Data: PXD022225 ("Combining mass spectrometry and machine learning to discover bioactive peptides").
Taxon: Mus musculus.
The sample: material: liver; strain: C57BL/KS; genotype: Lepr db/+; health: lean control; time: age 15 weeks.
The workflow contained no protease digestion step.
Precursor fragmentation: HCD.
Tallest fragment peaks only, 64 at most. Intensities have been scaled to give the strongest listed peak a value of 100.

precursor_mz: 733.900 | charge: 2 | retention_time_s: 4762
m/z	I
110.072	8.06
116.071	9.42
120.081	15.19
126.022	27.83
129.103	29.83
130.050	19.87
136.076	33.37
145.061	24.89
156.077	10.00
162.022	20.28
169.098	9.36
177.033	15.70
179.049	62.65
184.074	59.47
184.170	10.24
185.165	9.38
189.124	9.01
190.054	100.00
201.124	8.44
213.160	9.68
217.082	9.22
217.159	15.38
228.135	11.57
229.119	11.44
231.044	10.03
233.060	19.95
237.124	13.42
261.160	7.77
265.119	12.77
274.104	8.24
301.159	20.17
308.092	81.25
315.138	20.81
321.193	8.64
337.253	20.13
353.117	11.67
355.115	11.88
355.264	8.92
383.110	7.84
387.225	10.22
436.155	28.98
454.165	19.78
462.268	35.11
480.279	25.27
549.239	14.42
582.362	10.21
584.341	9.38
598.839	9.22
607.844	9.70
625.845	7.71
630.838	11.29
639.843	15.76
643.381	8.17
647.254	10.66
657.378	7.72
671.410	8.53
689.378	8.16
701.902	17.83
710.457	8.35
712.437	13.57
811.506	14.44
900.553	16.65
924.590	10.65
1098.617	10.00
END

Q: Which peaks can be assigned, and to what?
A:
mz,ion
136.076,Y immonium
189.124,y2
190.054,b1
353.117,b2
436.155,b3-H2O
454.165,b3
549.239,b4-H2O
630.838,b11-H2O++
639.843,b11++
671.410,y7
689.378,b12++
701.902,precursor-CH4SO++
900.553,y9

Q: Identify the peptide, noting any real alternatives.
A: (ac)-M(ox)YTITKGPSKLVA
Probability correct: 99%

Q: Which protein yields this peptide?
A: MAPK regulated corepressor interacting protein 2 (Mcrip2, Q9CQB2), residues 1 to 13.

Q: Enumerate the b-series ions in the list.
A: b1, b2, b3, b11 and b12.